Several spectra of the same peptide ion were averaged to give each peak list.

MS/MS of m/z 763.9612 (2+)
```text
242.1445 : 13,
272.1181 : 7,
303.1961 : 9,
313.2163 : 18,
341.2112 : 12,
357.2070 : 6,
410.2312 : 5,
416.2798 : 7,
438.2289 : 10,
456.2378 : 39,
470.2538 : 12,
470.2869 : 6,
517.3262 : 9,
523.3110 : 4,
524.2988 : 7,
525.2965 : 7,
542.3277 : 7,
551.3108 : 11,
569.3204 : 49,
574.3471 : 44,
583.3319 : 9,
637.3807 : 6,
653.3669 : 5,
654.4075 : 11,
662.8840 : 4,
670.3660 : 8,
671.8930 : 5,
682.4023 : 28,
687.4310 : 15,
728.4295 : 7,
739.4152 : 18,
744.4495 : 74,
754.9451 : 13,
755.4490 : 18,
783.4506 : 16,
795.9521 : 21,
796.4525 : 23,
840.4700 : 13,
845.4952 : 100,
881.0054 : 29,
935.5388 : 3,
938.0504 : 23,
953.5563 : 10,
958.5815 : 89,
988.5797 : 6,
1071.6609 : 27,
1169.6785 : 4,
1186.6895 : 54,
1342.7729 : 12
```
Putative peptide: ALGVDILTGIGTIVGK
Estimated probability: 0.99
Next best: none found
Modified residues: none
Monoisotopic mass: 1525.9079 Da
Share of listed intensity explained: 78%
Cleavages seen: 13 of 15
Order not fixed by the main ion series: V14-K16
What each peak is:
b3: 242.1445
internal-GVD: 272.1181
y3: 303.1961
a4: 313.2163
b4: 341.2112
y4: 416.2798
b5-H2O: 438.2289
b5: 456.2378
y5: 517.3262
b6-H2O: 551.3108
b6: 569.3204
y6: 574.3471
a7: 654.4075
y14-H2O++: 662.8840
y14++: 671.8930
b7: 682.4023
y7: 687.4310
y15++: 728.4295
y8: 744.4495
p-H2O++: 754.9451
a8: 755.4490
b8: 783.4506
b9: 840.4700
y9: 845.4952
b10-H2O: 935.5388
b10: 953.5563
y10: 958.5815
y11: 1071.6609
y12: 1186.6895
y14: 1342.7729

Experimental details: Source species: Zea mays. Spectra were acquired by CID fragmentation.